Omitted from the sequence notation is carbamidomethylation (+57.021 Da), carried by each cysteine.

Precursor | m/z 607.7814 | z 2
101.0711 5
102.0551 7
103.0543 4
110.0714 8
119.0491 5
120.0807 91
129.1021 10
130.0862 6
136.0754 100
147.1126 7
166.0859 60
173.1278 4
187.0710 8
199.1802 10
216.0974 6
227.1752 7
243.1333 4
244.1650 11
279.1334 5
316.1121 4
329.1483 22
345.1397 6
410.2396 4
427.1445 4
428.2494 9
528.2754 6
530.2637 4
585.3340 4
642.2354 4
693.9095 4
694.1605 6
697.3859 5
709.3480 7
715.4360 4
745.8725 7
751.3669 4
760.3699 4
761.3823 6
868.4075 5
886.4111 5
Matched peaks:
mz,ion
101.07,Imm-Q
102.06,Imm-E
120.08,Imm-F
136.08,Imm-Y
166.09,y1
187.07,internal EG
199.18,a2
216.10,internal SQ
227.18,b2
316.11,internal EEG
329.15,y2
345.14,internal SQE
868.41,b8-H2O
886.41,b8
Sequence: LLSQEEGEYF
Reliability: 0.40
Other candidates: n/a
Observed mass: 1213.548 Da

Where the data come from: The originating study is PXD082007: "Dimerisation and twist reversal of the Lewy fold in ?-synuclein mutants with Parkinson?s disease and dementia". Source species: Homo sapiens. Sample details: material: brain; extract: sarkosyl-insoluble fraction; method: label-free LC-MS/MS, Q Exactive Plus. Digest: trypsin. Fragmentation type: HCD.